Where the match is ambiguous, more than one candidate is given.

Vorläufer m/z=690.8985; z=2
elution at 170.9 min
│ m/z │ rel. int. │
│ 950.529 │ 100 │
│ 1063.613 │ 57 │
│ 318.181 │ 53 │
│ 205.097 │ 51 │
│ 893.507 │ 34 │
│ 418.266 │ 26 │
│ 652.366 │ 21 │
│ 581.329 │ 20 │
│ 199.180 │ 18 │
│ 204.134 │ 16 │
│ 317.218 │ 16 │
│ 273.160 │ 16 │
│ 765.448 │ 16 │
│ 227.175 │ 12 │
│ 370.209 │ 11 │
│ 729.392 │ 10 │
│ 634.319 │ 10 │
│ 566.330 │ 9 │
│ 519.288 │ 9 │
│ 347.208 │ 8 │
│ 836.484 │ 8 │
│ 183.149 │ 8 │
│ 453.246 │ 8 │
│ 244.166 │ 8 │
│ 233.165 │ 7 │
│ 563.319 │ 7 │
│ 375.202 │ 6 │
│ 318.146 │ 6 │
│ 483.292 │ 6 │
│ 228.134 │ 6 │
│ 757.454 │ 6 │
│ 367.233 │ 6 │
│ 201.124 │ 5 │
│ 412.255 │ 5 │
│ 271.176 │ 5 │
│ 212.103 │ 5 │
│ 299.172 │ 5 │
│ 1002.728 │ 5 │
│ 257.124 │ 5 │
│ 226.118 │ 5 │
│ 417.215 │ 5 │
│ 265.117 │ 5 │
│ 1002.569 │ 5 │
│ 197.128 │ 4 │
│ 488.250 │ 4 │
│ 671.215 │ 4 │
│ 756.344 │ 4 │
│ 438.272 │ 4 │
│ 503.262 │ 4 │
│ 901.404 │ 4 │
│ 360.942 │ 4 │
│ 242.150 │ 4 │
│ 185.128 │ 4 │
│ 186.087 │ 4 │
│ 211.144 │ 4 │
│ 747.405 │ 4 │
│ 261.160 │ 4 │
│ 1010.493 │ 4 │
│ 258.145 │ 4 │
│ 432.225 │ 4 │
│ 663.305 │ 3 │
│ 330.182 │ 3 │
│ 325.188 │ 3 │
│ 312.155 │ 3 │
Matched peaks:
  204.134 y2
  317.218 y3
  418.266 y4
  581.329 y5
  652.366 y6
  765.448 y7
  836.484 y8
  893.507 y9
  950.529 y10
  1063.613 y11
  205.097 b2
  318.181 b3
  563.319 y5-H2O
  185.128 internal-AL
  186.087 internal-GGA
  199.180 internal-IL-CO
  227.175 internal-IL
  228.134 internal-LGG
  233.165 internal-FI-CO
  242.150 internal-GAL
  261.160 internal-FI
  265.117 internal-YT
  299.172 internal-LGGA
Matches:
  GFILGGALAYTLGK	99%
PTMs: none
Theoretical neutral mass: 1379.7813 Da
Precursor error: +0.8 ppm
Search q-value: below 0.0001

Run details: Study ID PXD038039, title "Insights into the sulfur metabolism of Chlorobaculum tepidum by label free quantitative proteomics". The analysed material came from Chlorobaculum tepidum TLS. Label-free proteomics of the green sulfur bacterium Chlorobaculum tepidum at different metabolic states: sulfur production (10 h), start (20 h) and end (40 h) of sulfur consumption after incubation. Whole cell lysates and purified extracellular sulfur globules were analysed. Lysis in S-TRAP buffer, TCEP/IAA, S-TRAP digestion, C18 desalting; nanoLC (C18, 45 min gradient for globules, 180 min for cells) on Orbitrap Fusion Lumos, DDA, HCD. Proteolysis: trypsin. Fragmentation was carried out by HCD.